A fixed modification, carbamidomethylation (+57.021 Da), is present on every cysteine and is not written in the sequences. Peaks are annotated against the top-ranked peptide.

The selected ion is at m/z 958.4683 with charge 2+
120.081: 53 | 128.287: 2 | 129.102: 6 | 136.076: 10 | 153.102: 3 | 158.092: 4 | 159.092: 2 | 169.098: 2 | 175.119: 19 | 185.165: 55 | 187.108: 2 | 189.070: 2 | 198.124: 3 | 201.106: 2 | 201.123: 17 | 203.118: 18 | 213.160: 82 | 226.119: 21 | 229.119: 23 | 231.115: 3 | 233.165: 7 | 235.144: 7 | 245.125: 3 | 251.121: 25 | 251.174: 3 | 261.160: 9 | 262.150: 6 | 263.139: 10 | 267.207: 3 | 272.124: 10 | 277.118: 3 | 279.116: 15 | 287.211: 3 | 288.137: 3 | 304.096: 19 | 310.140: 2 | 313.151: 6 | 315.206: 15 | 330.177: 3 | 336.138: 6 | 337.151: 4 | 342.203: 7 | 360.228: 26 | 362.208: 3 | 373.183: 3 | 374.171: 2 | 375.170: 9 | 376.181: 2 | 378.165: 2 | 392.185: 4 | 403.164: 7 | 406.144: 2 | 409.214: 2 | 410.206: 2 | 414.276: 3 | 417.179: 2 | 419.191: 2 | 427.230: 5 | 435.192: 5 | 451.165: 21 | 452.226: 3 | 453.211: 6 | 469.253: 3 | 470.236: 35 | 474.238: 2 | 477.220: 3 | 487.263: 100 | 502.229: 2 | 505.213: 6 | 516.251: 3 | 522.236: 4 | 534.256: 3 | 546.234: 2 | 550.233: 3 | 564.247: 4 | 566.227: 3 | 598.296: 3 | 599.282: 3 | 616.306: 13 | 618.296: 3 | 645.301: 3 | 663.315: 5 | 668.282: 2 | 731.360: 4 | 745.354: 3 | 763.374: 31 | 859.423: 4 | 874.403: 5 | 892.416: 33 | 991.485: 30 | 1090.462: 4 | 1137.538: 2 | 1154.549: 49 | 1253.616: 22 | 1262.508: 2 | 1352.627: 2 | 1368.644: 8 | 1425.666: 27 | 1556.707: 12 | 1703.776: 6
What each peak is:
imm F	120.081
imm Y	136.076
y1-NH3	158.092
y1	175.119
a2	185.165
MG internal	189.070
PQ-CO internal	198.124
VE-CO internal	201.123
b2	213.160
PQ internal	226.119
VE internal	229.119
LF-CO internal	233.165
VY-CO internal	235.144
y2-NH3	245.125
FM-CO internal	251.121
LF internal	261.160
y2	262.150
VY internal	263.139
GDV internal	272.124
EF internal	277.118
FM internal	279.116
MGD internal	304.096
PQS internal	313.151
FMG internal	336.138
b3	360.228
VYV internal	362.208
y3-NH3	373.183
FEP internal	374.171
DVY internal	378.165
YVE internal	392.185
MGDV internal	403.164
FMGD internal	451.165
y4-H2O	469.253
y4-NH3	470.236
y4	487.263
FEPQ internal	502.229
y5-H2O	598.296
y5-NH3	599.282
y5	616.306
b6-H2O	645.301
b6	663.315
y6	763.374
y7-H2O	874.403
y7	892.416
y8	991.485
y9	1154.549
y10	1253.616
y11	1368.644
y12	1425.666
y13	1556.707
y14	1703.776
Sequences that fit:
1. VLFMGDVYVEFEPQSR 0.99
Formula: C88H130N20O26S | Monoisotopic mass: 1914.9186 Da | Intensity explained: 82% | Backbone bonds with an ion: 13 of 15 | Protein: Ornithine cyclodeaminase (arcB, Q73J22) | Position in protein: 241-256 | Taxon: Treponema denticola | Measured neutral mass: 1914.922 Da

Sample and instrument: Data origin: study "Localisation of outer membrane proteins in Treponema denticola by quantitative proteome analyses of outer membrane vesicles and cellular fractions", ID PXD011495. In terms of species, the sample is from Treponema denticola ATCC 35405. Recorded for this sample: strain: ATCC 35405. Protease: trypsin. Setup: Q Exactive, HCD.